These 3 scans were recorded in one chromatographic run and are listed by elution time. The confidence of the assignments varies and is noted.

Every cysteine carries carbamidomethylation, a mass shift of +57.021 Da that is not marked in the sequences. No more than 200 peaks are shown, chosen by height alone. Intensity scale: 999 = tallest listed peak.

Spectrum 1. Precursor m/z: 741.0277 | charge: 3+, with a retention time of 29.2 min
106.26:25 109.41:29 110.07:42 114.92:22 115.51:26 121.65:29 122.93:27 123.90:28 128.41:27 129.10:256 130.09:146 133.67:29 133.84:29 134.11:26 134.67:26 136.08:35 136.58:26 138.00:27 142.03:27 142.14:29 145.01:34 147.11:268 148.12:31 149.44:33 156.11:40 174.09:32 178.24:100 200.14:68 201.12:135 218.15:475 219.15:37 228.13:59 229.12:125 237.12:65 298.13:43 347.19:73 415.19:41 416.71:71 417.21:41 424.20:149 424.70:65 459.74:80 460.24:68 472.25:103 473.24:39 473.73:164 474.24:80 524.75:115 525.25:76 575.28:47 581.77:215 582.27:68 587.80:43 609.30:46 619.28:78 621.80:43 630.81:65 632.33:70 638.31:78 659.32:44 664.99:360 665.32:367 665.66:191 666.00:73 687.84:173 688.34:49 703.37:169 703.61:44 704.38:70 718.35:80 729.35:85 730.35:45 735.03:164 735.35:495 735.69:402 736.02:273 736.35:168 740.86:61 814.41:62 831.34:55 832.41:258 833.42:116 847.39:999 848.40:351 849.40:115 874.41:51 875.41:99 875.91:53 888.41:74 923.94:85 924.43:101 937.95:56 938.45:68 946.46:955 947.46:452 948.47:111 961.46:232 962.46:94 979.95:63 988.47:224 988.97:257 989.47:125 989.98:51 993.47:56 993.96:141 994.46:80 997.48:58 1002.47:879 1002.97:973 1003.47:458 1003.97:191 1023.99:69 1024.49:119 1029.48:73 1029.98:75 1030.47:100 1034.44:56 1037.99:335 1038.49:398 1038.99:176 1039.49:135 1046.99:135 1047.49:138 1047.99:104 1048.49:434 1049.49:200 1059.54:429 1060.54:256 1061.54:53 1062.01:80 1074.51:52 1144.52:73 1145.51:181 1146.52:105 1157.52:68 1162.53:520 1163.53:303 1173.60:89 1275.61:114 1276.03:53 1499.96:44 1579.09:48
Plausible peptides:
  VESRPYDVLNSEEAREEAK, probability 99%
PTMs: none
Elemental formula: C93H149N27O36
Marked peaks:
129.10,y1-H2O
130.09,y1-NH3
136.08,imm. Y
147.11,y1
148.12,y1 M+1
200.14,y2-H2O
201.12,a2
218.15,y2
219.15,y2 M+1
228.13,internal-LN
229.12,b2
347.19,y3
415.19,b7-H2O(2+)
416.71,y7(2+)
417.21,y7(2+) M+1
424.20,b7(2+)
424.70,b7(2+) M+1
472.25,b4
473.73,b8(2+)
474.24,b8(2+) M+1
524.75,y9(2+)
525.25,y9(2+) M+1
581.77,y10(2+)
582.27,y10(2+) M+1
630.81,b11(2+)
632.33,y5
638.31,y11(2+)
664.99,y17(3+)
665.32,y17(3+) M+1
665.66,y17(3+) M+2
666.00,y17(3+) M+3
687.84,y12(2+)
688.34,y12(2+) M+1
703.37,y6
704.38,y6 M+1
735.03,p-H2O(3+)
735.35,p-NH3(3+)
735.69,p-NH3(3+) M+1
736.02,p-NH3(3+) M+2
736.35,p-NH3(3+) M+3
814.41,y7-H2O
832.41,y7
833.42,y7 M+1
847.39,b7
848.40,b7 M+1
849.40,b7 M+2
875.41,y15(2+)
875.91,y15(2+) M+1
937.95,b16(2+)
938.45,b16(2+) M+1
946.46,b8
947.46,b8 M+1
948.47,b8 M+2
961.46,y8
962.46,y8 M+1
988.47,y17-NH3(2+)
988.97,y17-NH3(2+) M+1
989.47,y17-NH3(2+) M+2
993.47,b17-H2O(2+)
993.96,b17-NH3(2+)
994.46,b17-NH3(2+) M+1
1002.47,b17(2+)
1002.97,b17(2+) M+1
1003.47,b17(2+) M+2
1003.97,b17(2+) M+3
1037.99,b18(2+)
1038.49,b18(2+) M+1
1038.99,b18(2+) M+2
1039.49,b18(2+) M+3
1048.49,y9
1049.49,y9 M+1
1059.54,b9
1060.54,b9 M+1
1144.52,y10-H2O
1145.51,y10-NH3
1146.52,y10-NH3 M+1
1162.53,y10
1163.53,y10 M+1
1173.60,b10
1275.61,y11

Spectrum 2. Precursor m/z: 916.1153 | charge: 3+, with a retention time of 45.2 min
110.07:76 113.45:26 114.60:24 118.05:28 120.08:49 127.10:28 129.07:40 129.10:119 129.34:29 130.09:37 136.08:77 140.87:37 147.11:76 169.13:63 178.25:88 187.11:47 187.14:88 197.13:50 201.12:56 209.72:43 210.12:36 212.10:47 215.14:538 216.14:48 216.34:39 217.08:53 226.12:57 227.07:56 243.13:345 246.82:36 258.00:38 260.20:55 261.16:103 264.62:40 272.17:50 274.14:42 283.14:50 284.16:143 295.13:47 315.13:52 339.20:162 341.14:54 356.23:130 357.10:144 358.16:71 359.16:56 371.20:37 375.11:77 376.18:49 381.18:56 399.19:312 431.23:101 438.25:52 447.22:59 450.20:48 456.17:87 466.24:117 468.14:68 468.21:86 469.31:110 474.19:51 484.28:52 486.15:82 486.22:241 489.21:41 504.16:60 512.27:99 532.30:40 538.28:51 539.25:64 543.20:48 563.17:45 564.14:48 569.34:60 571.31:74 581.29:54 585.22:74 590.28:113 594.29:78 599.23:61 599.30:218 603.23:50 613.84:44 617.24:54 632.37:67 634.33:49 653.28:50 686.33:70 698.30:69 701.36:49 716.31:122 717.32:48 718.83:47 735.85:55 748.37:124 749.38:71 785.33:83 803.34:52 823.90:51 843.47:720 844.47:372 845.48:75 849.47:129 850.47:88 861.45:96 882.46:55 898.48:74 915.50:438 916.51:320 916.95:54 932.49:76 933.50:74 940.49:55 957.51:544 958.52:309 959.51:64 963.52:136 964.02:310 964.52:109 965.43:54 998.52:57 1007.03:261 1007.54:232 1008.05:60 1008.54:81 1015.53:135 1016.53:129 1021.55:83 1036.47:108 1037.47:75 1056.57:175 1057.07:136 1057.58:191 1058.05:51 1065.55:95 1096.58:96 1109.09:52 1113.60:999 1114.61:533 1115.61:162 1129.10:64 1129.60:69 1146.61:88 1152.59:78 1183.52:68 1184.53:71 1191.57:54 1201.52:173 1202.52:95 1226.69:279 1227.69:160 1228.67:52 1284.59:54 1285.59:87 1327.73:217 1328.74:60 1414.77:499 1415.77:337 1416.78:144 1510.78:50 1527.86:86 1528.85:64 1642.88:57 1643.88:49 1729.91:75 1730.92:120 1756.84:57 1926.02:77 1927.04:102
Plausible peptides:
  HTNLPANLATIGQETFAENQFADNK with an M+2 precursor, probability 90%
PTMs: none
Elemental formula: C119H182N34O41
Marked peaks:
110.07,imm. H
120.08,imm. F
129.10,y1-H2O
130.09,y1-NH3
147.11,y1
261.16,y2
359.16,y3-NH3
376.18,y3
431.23,b8(2+)
438.25,a4
447.22,y4
466.24,b4
594.29,y5
634.33,b6
748.37,b7
749.38,b7 M+1
861.45,b8
932.49,b9
933.50,b9 M+1
965.43,y8
1015.53,b10-H2O
1016.53,b10-H2O M+1
1036.47,y9
1037.47,y9 M+1
1146.61,b11
1284.59,y11
1285.59,y11 M+1

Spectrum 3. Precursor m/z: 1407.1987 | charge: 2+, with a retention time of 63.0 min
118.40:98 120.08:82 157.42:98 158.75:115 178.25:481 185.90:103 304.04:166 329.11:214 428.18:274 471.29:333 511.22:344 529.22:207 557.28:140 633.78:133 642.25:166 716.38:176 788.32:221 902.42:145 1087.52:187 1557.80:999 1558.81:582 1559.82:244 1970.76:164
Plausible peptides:
  (+42.01)-NDGVTMQIGQAVPGFNEALLNMPVGAK, probability 40%
Marked peaks:
120.08,imm. F
329.11,b3
428.18,b4
471.29,y5
511.22,b5-H2O
529.22,b5
642.25,b6-H2O
716.38,y7
788.32,b7
1557.80,y15
1558.81,y15 M+1
1559.82,y15 M+2

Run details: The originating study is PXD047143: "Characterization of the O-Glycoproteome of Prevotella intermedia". Derived from Prevotella intermedia ATCC 25611 = DSM 20706. The sample: strain: ATCC 25611. The peptides come from proteins digested with trypsin. Acquisition was done on Orbitrap Fusion Lumos.